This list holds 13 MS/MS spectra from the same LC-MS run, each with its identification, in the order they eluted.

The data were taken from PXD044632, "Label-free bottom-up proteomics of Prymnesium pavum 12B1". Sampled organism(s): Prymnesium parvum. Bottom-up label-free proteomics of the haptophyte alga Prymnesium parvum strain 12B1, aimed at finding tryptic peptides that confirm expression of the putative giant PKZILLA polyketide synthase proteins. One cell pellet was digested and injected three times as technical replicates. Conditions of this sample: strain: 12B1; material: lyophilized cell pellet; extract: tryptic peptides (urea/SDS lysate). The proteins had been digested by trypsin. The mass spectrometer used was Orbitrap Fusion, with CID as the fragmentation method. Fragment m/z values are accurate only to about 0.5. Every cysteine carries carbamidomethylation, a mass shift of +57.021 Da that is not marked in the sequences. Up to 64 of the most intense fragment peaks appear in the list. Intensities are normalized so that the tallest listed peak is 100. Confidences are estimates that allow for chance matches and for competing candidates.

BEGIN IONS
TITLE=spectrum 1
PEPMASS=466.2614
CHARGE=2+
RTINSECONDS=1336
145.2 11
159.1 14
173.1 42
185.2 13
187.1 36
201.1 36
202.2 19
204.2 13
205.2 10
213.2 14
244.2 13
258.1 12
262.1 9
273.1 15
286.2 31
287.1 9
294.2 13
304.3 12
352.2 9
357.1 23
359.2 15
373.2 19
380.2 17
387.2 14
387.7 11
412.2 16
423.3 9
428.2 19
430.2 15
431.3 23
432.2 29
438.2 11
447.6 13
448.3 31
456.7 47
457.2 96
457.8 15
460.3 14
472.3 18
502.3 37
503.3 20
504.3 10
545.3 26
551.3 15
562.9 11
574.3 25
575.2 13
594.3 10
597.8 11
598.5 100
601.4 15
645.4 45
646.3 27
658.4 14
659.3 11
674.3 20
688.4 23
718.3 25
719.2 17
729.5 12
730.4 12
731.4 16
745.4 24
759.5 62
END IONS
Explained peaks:
m/z 431.3: y5
m/z 502.3: y6 +A
m/z 601.4: y7 +V
m/z 688.4: y8 +S
m/z 759.5: y9 +A
m/z 173.1: b2 +TA
m/z 244.2: b3 +A
m/z 430.2: b5 +SV
m/z 201.1: y2-NH3
m/z 145.2: a2
m/z 457.2: prec-H2O++
Leading candidate: TAASVAAAAAK
Est. probability: 99%
Modifications: none
Calculated monoisotopic mass: 930.5134 Da
Precursor mass error: -5.6 ppm

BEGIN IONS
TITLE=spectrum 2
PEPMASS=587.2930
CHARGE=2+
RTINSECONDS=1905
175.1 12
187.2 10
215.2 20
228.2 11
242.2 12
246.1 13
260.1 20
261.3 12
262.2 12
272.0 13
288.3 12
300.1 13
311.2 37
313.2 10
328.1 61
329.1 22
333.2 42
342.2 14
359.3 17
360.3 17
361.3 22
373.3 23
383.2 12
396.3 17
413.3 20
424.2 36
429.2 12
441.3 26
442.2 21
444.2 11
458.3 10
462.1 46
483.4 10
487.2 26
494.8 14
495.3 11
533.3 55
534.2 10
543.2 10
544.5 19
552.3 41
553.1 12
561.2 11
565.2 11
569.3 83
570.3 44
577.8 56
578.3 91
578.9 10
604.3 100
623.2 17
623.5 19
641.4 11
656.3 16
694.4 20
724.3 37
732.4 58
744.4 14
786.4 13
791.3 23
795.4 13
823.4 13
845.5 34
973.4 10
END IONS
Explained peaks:
m/z 175.1: y1 +R
m/z 246.1: y2 +A
m/z 333.2: y3 +S
m/z 462.1: y4 +E
m/z 533.3: y5 +A
m/z 604.3: y6 +A
m/z 732.4: y7 +Q
m/z 845.5: y8 +L
m/z 973.4: y9 +Q
m/z 487.2: y9++
m/z 329.1: b3 +EAQ
m/z 442.2: b4 +L
m/z 641.4: b6 +QA
m/z 228.2: y2-H2O
m/z 444.2: y4-H2O
m/z 311.2: b3-H2O
m/z 424.2: b4-H2O
m/z 552.3: b5-H2O
m/z 694.4: b7-H2O
m/z 823.4: b8-H2O
m/z 578.3: prec-H2O++
m/z 534.2: y5 isotope
Leading candidate: EAQLQAAESAR
Est. probability: 99%
Modifications: none
Calculated monoisotopic mass: 1172.5786 Da
Precursor mass error: -6.1 ppm

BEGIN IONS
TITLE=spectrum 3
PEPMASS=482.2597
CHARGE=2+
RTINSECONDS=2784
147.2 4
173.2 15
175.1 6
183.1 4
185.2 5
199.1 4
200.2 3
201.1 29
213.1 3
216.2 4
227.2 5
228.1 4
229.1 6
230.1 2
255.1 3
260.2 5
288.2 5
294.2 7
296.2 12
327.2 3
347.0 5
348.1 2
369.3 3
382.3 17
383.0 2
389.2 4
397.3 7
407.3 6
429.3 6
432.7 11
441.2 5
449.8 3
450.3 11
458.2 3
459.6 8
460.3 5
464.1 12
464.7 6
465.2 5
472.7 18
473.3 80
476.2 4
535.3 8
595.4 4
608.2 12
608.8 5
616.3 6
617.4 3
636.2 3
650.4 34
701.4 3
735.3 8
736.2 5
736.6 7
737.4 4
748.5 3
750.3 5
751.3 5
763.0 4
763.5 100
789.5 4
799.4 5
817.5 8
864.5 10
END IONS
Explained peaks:
m/z 147.2: y1 +K
m/z 294.2: y2 +M(ox)
m/z 407.3: y3 +I
m/z 535.3: y4 +Q
m/z 650.4: y5 +D
m/z 763.5: y6 +L
m/z 382.3: y6++
m/z 864.5: y7 +T
m/z 432.7: y7++
m/z 201.1: b2 +VT
m/z 429.3: b4 +LD
m/z 817.5: b7 +QIM(ox)
m/z 389.2: y3-H2O
m/z 183.1: b2-H2O
m/z 296.2: b3-H2O
m/z 799.4: b7-H2O
m/z 173.2: a2
m/z 473.3: prec-H2O++
Leading candidate: VTLDQIM(ox)K
Est. probability: 99%
Modifications: oxidation on M7
Calculated monoisotopic mass: 962.5107 Da
Precursor mass error: -6.0 ppm

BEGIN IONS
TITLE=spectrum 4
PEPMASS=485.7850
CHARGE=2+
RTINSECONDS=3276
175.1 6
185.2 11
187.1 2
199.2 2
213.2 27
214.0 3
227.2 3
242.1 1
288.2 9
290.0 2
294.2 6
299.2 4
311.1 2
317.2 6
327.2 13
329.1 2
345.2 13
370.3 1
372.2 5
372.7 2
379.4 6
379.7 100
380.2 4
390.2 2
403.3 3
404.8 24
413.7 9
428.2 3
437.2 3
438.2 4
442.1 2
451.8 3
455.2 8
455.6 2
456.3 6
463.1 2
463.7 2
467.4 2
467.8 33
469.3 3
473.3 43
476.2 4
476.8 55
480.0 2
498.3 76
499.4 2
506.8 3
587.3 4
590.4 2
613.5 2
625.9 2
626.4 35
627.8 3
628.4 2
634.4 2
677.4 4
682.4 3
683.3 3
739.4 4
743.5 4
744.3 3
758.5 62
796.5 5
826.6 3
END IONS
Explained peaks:
m/z 175.1: y1 +R
m/z 288.2: y2 +L
m/z 498.3: y4 +PI
m/z 626.4: y5 +Q
m/z 739.4: y6 +L
m/z 826.6: y7 +S
m/z 413.7: y7++
m/z 345.2: b4
m/z 473.3: b5 +Q
m/z 683.3: b7 +PI
m/z 796.5: b8 +L
m/z 404.8: y7-H2O++
m/z 327.2: b4-H2O
m/z 455.2: b5-H2O
m/z 317.2: a4
m/z 476.8: prec-H2O++
m/z 499.4: y4 isotope
Leading candidate: GSSLQPILR
Est. probability: 99%
Modifications: none
Calculated monoisotopic mass: 969.5607 Da
Precursor mass error: -5.4 ppm

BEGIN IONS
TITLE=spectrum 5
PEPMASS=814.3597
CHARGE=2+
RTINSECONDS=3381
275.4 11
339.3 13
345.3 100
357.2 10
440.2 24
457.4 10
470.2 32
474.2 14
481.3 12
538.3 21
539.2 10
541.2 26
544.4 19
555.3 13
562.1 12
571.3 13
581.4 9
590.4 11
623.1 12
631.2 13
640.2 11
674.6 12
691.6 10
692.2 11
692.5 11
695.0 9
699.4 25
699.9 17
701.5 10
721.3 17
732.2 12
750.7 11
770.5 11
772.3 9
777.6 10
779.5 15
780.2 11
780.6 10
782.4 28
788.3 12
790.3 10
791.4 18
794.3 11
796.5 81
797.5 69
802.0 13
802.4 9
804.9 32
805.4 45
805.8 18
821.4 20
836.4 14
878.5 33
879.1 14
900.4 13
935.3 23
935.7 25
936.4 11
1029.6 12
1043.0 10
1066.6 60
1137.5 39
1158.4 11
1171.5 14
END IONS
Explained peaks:
m/z 692.2: y7
m/z 791.4: y8 +V
m/z 878.5: y9 +S
m/z 935.3: y10 +G
m/z 1066.6: y11 +M
m/z 1137.5: y12 +A
m/z 562.1: b6
m/z 474.2: b5-NH3
m/z 732.2: b8-H2O
m/z 544.4: b6-H2O or y6-NH3
m/z 805.4: prec-H2O++
Leading candidate: TGM(ox)NAAMGSVMQSAAGK
Est. probability: 90%
Modifications: oxidation on M3
Calculated monoisotopic mass: 1626.7164 Da
Precursor mass error: -7.1 ppm

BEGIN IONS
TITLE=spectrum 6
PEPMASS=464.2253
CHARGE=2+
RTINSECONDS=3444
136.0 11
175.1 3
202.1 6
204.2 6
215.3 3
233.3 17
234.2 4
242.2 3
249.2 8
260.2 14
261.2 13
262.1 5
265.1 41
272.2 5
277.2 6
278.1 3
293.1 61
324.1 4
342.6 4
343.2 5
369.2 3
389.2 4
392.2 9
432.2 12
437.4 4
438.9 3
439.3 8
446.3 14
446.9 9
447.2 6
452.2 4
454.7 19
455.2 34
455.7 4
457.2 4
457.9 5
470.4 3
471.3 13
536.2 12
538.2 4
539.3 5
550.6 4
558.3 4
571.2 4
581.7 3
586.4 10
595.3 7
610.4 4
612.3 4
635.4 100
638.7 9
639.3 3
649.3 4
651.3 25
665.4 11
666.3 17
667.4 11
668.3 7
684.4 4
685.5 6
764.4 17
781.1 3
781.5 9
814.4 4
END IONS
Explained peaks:
m/z 260.2: y2 +IK
m/z 389.2: y3 +E
m/z 536.2: y4 +M(ox)
m/z 635.4: y5 +V
m/z 764.4: y6 +E
m/z 293.1: b2 +YE
m/z 392.2: b3 +V
m/z 539.3: b4 +M(ox)
m/z 781.5: b6 +EI
m/z 242.2: y2-H2O
m/z 265.1: a2
m/z 455.2: prec-H2O++
Leading candidate: YEVM(ox)EIK
Est. probability: 99%
Modifications: oxidation on M4
Calculated monoisotopic mass: 926.4419 Da
Precursor mass error: -6.3 ppm

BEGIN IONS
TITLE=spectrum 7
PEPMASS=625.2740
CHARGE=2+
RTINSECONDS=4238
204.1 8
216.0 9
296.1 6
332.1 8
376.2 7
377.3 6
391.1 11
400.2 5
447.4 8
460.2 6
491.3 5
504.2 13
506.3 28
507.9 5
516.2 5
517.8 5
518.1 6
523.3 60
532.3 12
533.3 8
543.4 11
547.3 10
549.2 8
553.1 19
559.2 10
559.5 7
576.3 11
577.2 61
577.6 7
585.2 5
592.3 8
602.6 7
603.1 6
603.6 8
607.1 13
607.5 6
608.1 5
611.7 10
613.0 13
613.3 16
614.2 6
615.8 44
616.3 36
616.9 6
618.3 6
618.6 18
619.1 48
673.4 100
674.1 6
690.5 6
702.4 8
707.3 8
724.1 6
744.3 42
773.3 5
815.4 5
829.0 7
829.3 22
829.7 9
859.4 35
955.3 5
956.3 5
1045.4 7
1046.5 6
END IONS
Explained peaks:
m/z 204.1: y2 +GK
m/z 332.1: y3 +Q
m/z 447.4: y4 +D
m/z 576.3: y5 +E
m/z 673.4: y6 +P
m/z 744.3: y7 +A
m/z 859.4: y8 +D
m/z 1045.4: y9 +W
m/z 523.3: y9++
m/z 391.1: b3 +GFW
m/z 506.3: b4 +D
m/z 577.2: b5 +A
m/z 559.2: b5-H2O
m/z 615.8: prec-H2O++
Leading candidate: GFWDAPEDQGK
Est. probability: 99%
Modifications: none
Calculated monoisotopic mass: 1248.5411 Da
Precursor mass error: -6.1 ppm

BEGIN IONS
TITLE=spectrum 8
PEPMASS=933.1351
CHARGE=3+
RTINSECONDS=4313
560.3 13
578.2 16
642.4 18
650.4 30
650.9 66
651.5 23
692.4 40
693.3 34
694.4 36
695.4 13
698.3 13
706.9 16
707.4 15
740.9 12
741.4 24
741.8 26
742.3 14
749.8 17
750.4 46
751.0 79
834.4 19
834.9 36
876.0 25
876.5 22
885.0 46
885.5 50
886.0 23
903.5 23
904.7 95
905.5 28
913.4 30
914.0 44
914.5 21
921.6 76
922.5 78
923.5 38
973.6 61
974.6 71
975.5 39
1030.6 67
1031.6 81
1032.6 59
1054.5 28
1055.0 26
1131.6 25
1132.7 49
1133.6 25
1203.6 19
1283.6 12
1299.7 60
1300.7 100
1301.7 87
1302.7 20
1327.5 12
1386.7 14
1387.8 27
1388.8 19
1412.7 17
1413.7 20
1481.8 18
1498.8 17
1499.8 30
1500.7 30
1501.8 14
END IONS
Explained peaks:
m/z 692.4: y6
m/z 876.5: y8 +AI
m/z 973.6: y9 +P
m/z 1030.6: y10 +G
m/z 1131.6: y11 +T
m/z 1299.7: y13 +PA
m/z 650.4: y13++
m/z 1386.7: y14 +S
m/z 921.6: b8
m/z 706.9: b12++
m/z 1498.8: b13 +S
m/z 750.4: b13++
m/z 834.4: b15++ +PA
m/z 913.4: b17++ +TG
m/z 903.5: b8-H2O
m/z 740.9: b13-H2O++
Leading candidate: IFLHHSSVPYTESPATGPAITESEVK
Est. probability: 90%
Modifications: none
Calculated monoisotopic mass: 2796.3970 Da
Precursor mass error: -4.8 ppm

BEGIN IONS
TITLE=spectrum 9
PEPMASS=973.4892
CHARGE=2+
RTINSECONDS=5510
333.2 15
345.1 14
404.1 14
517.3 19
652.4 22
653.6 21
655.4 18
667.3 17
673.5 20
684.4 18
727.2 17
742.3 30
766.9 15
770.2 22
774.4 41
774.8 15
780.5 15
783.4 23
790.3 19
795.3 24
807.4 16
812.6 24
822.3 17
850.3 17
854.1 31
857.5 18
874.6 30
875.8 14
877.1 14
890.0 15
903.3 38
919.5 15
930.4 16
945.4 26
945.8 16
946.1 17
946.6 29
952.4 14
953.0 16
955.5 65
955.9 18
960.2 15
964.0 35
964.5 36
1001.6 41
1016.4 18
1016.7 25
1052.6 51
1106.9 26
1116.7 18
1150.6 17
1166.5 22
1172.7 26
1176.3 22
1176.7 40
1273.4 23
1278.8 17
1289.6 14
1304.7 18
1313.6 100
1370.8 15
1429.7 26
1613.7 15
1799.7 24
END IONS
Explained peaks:
m/z 333.2: y3 +SAR
m/z 404.1: y4 +A
m/z 517.3: y5 +I
m/z 673.5: y7 +GV
m/z 774.4: y8 +T
m/z 903.3: y9 +E
m/z 1016.7: y10 +L
m/z 1176.7: y11 +C
m/z 1313.6: y12 +H
m/z 850.3: y16++
m/z 770.2: b7
m/z 930.4: b8 +C
m/z 1172.7: b10 +LE
m/z 1273.4: b11 +T
m/z 1429.7: b13 +GV
m/z 1613.7: b15 +IA
m/z 655.4: y7-H2O
m/z 742.3: y14++ or a7
m/z 807.4: b15++ or y15++
m/z 964.5: prec-H2O++
Leading candidate: FVSEAVHCLETGVIASAR
Est. probability: 99%
Modifications: only the fixed ones
Calculated monoisotopic mass: 1944.9727 Da
Precursor mass error: -4.6 ppm

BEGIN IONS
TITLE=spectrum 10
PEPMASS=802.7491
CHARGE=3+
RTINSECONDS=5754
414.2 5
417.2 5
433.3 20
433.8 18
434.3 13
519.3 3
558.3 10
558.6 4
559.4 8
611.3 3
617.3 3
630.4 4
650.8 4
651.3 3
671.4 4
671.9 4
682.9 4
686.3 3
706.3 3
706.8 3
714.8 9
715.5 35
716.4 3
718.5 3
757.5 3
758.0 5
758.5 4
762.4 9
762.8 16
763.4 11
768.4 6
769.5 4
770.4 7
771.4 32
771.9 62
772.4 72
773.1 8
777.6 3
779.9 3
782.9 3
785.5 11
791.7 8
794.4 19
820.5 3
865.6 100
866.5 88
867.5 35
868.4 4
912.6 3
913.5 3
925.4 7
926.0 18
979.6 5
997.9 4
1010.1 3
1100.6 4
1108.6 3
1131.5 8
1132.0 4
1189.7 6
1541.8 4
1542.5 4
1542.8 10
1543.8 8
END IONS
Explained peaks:
m/z 558.3: y5
m/z 671.4: y6 +L
m/z 768.4: y7 +P
m/z 865.6: y8 +P
m/z 433.3: y8++
m/z 714.8: b13++
m/z 1541.8: b14 +L
m/z 771.9: b14++
m/z 762.4: b14-H2O++
m/z 769.5: y7 isotope
Leading candidate: TVWTRPEGTAAEELPPLPAGWK
Est. probability: 90%
Modifications: none
Calculated monoisotopic mass: 2405.2379 Da
Precursor mass error: -5.2 ppm

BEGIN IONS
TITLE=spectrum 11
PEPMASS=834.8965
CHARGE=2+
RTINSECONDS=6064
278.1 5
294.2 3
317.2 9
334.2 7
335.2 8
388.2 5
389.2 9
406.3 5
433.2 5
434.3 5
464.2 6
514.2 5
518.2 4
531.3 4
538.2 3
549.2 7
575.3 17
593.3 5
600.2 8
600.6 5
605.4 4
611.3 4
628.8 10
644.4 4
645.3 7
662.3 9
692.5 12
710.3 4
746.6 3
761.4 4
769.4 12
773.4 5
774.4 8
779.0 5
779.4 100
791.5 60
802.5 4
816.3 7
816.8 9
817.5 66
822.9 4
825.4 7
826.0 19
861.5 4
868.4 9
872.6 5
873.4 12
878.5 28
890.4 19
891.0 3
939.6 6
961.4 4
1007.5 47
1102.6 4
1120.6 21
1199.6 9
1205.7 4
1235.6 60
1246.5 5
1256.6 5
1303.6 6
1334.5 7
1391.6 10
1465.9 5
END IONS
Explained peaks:
m/z 464.2: y4
m/z 611.3: y5 +F
m/z 779.4: y7 +PA
m/z 878.5: y8 +V
m/z 1007.5: y9 +E
m/z 1120.6: y10 +I
m/z 1235.6: y11 +D
m/z 1391.6: y13 +GV
m/z 278.1: b2 +YN
m/z 434.3: b4 +GV
m/z 549.2: b5 +D
m/z 662.3: b6 +I
m/z 791.5: b7 +E
m/z 890.4: b8 +V
m/z 1205.7: b11 +PAF
m/z 593.3: y5-H2O
m/z 761.4: y7-H2O
m/z 1102.6: y10-H2O
m/z 531.3: b5-H2O
m/z 644.4: b6-H2O
m/z 645.3: b6-NH3
m/z 773.4: b7-H2O
m/z 774.4: b7-NH3
m/z 872.6: b8-H2O
m/z 873.4: b8-NH3
m/z 406.3: a4
m/z 317.2: b3-H2O or y3-H2O
m/z 335.2: b3 or y3
m/z 826.0: prec-H2O++
Leading candidate: YNGVDIEVPAFEMGK
Est. probability: 99%
Modifications: none
Calculated monoisotopic mass: 1667.7865 Da
Precursor mass error: -4.8 ppm

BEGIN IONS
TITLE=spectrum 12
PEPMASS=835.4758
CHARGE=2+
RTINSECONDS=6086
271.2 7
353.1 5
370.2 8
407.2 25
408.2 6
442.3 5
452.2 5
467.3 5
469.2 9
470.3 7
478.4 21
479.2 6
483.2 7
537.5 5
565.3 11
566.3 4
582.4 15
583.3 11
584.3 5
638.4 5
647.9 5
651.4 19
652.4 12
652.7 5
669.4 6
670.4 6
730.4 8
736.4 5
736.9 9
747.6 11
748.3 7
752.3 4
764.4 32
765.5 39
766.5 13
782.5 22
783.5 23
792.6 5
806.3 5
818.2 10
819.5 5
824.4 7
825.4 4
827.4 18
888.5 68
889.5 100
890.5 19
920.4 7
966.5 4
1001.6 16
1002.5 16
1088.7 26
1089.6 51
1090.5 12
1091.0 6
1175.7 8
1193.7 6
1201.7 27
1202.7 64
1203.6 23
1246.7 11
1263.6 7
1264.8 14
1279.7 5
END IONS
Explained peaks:
m/z 407.2: y3 +PYK
m/z 478.4: y4 +A
m/z 888.5: y8
m/z 1001.6: y9 +L
m/z 1088.7: y10 +S
m/z 1201.7: y11 +L
m/z 736.4: y14++ +NGV
m/z 370.2: b4
m/z 469.2: b5 +V
m/z 582.4: b6 +L
m/z 669.4: b7 +S
m/z 782.5: b8 +L
m/z 353.1: b4-NH3
m/z 452.2: b5-NH3
m/z 565.3: b6-NH3
m/z 651.4: b7-H2O
m/z 764.4: b8-H2O
m/z 765.5: b8-NH3
m/z 1175.7: b12-NH3
m/z 1246.7: b13-NH3
m/z 408.2: y3 isotope
m/z 479.2: y4 isotope
m/z 566.3: b6-NH3 isotope
m/z 766.5: b8-NH3 isotope
Leading candidate: VVNGVLSLPAEIAPYK
Est. probability: 99%
Modifications: none
Calculated monoisotopic mass: 1668.9451 Da
Precursor mass error: -4.8 ppm

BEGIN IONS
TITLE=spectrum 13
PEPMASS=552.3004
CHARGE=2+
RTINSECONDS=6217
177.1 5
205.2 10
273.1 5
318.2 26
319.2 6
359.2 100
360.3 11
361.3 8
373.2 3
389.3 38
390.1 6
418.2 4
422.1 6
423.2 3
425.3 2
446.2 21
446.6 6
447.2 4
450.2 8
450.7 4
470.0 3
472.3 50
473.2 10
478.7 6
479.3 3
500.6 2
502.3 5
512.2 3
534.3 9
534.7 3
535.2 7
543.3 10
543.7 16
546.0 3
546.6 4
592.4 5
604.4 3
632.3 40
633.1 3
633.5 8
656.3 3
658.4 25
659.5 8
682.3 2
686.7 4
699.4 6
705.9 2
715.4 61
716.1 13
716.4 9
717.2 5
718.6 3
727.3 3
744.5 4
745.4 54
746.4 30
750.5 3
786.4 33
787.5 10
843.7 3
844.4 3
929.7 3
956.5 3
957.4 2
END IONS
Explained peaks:
m/z 359.2: y3 +PSR
m/z 472.3: y4 +L
m/z 658.4: y5 +W
m/z 715.4: y6 +G
m/z 786.4: y7 +A
m/z 450.2: y8++ +L
m/z 205.2: b2 +GF
m/z 318.2: b3 +L
m/z 389.3: b4 +A
m/z 446.2: b5 +G
m/z 632.3: b6 +W
m/z 745.4: b7 +L
m/z 727.3: b7-H2O
m/z 177.1: a2
m/z 418.2: a5
m/z 543.3: prec-H2O++
m/z 360.3: y3 isotope
m/z 473.2: y4 isotope
m/z 659.5: y5 isotope
m/z 746.4: b7 isotope
m/z 787.5: y7 isotope
Leading candidate: GFLAGWLPSR
Est. probability: 98%
Modifications: none
Calculated monoisotopic mass: 1102.5924 Da
Precursor mass error: -5.5 ppm